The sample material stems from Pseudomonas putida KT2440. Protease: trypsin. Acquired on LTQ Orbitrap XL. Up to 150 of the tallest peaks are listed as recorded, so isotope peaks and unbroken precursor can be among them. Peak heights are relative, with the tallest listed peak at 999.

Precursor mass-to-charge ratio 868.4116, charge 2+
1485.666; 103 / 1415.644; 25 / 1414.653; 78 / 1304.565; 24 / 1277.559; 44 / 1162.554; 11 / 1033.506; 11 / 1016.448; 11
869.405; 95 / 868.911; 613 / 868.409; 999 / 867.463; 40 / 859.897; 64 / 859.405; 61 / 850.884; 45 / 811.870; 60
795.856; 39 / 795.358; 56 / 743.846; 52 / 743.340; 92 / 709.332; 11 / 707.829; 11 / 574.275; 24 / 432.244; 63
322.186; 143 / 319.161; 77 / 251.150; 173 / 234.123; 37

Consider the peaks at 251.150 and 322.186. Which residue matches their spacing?
That is a gap of 71.036, so it matches alanine (A) (residue mass 71.037).

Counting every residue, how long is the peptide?
15 residues.

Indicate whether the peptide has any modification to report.
Yes, specifically carbamidomethylation on C10.

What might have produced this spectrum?
1. LHAHDEANQC[Carbamidomethyl]KIGDK (almost certain)

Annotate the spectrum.
y3 (319.16); y4 (432.24); y9 (1033.51); y10 (1162.55); y11 (1277.56); y12++ (707.83); y13 (1485.67); y13++ (743.34); y14++ (811.87); b2 (251.15); b3 (322.19); b5 (574.28); b9 (1016.45); b11 (1304.57); b12++ (709.33); b14++ (795.36); prec-H2O++ (859.41); prec++ (868.41); y13++ M+1 (743.85); b14++ M+1 (795.86); prec++ M+1 (868.91); prec++ M+2 (869.41)

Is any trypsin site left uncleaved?
1 missed: after K11.

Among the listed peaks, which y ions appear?
y3, y4, y9, y10, y11, y12, y13 and y14.